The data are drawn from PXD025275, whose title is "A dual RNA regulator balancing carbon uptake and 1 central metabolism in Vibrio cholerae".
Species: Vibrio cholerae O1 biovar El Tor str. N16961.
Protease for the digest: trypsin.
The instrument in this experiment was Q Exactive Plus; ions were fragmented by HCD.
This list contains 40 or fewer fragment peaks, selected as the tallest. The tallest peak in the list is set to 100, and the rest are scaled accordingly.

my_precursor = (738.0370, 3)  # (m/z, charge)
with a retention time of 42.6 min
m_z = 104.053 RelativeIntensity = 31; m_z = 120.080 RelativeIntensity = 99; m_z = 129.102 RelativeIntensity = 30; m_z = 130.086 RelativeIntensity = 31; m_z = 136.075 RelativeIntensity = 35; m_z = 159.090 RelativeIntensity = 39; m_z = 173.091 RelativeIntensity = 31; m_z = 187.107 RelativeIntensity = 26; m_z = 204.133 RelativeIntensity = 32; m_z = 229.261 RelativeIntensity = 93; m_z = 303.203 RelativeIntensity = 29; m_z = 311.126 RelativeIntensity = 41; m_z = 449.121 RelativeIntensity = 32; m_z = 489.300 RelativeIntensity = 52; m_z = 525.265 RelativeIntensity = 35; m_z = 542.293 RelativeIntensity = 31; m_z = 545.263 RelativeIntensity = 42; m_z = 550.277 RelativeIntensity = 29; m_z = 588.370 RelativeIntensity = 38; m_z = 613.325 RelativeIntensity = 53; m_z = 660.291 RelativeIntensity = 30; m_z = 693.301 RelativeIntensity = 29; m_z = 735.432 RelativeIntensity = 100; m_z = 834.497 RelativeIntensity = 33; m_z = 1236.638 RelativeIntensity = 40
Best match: QATAAVMATMDDTAVFVSVVGK
Estimated probability: 90%
PTMs: none | Precursor mass error: -1.1 ppm | Bond coverage: 8 of 21 | Source protein: Polyribonucleotide nucleotidyltransferase (pnp, Q9KU76)
Peak labels: 204.133 y2 | 303.203 y3 | 489.300 y5 | 588.370 y6 | 735.432 y7 | 834.497 y8 | 1236.638 y12 | 542.293 b6 | 129.102 y1-H2O | 130.086 y1-NH3 | 187.107 y2-NH3 | 525.265 b6-NH3 | 173.091 int. AT | 104.053 Imm-M | 120.080 Imm-F